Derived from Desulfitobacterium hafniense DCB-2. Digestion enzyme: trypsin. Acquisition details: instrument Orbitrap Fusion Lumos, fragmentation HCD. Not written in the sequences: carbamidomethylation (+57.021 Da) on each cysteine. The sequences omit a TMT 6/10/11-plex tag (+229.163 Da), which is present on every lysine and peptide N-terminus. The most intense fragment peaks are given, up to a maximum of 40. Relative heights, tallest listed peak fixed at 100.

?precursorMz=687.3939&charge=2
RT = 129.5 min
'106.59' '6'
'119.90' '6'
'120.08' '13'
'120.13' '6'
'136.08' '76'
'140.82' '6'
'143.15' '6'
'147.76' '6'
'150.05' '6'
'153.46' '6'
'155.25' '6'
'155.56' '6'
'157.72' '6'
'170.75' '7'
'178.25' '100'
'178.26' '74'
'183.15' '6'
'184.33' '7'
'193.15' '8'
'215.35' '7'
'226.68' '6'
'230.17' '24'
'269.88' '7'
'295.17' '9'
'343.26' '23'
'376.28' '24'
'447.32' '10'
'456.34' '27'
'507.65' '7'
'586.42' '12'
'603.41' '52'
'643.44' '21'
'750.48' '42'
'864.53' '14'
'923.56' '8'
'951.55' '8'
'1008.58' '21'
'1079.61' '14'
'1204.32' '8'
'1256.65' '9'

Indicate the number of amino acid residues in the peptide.
10 residues long.

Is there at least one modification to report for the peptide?
No, there is none to report.

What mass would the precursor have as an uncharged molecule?
1372.773 Da, found by subtracting 1.00728 from the m/z and multiplying the difference by 2.

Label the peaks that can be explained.
y2 at 295.17, b1 at 343.26, b2 at 456.34, b3 at 603.41, b4 at 750.48, b5 at 864.53, b6 at 951.55, b7 at 1008.58, b8 at 1079.61, a6 at 923.56, imm(F) at 120.08, imm(Y) at 136.08, whole tag at 230.17

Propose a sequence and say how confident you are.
{"LLFFNSGAYL": "confident, 99%"}